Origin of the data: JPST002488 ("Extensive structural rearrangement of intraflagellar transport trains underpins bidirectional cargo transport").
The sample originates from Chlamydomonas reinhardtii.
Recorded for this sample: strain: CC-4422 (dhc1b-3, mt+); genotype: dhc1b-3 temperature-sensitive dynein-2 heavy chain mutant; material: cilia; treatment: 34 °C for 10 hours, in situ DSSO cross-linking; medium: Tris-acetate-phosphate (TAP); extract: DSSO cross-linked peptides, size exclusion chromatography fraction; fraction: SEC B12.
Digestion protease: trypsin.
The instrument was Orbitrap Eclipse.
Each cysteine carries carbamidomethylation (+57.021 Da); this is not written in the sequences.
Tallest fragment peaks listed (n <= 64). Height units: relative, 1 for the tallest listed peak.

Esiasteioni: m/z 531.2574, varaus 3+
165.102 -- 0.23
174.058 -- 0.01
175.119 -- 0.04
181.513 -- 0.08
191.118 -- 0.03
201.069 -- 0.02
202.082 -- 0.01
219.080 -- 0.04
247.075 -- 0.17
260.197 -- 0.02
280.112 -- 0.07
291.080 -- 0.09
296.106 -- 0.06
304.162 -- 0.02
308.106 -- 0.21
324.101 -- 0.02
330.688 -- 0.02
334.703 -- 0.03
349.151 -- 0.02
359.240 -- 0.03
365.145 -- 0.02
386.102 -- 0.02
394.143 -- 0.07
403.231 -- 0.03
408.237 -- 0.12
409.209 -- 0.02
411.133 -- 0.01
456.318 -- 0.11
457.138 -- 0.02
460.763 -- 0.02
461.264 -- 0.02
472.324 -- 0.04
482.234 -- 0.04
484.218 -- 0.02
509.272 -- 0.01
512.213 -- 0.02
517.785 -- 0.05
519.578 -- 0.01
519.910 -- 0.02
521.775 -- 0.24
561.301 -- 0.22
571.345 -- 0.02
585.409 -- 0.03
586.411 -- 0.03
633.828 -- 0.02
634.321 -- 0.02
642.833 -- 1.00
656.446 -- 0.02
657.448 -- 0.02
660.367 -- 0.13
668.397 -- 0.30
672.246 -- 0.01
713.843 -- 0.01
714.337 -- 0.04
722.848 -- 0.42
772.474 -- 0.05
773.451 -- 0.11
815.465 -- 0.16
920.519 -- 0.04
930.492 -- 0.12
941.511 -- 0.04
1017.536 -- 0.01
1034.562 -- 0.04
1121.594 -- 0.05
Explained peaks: 175.119 y1 +R; 304.162 y2 +E; 403.231 y3 +V; 660.367 y5 +KE; 330.688 y5^2+; 773.451 y6 +L; 920.519 y7 +F; 460.763 y7^2+; 1034.562 y8 +N; 517.785 y8^2+; 1121.594 y9 +S; 561.301 y9^2+; 642.833 y10^2+ +Y; 722.848 y11^2+ +C; 482.234 y11^3+; 308.106 b2 +FC; 672.246 b5 +YSN; 1017.536 y8-17; 509.272 y8-17^2+; 633.828 y10-18^2+; 634.321 y10-17^2+; 713.843 y11-18^2+; 714.337 y11-17^2+; 280.112 a2; 202.082 internal-SN; 296.106 internal-CY-28; 324.101 internal-CY; 349.151 internal-SNF; 365.145 internal-YSN; 411.133 internal-CYS; 512.213 internal-YSNF; 461.264 y7^2+ isotope
What it could be: {"FCYSNFLKEVER": "99%"}
Monoisotopic mass: 1590.7501 Da
Precursor mass error: +0.2 ppm
Explained intensity: 56%
Bond coverage: 10 of 11
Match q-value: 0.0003
Order taken from the database: K8-E9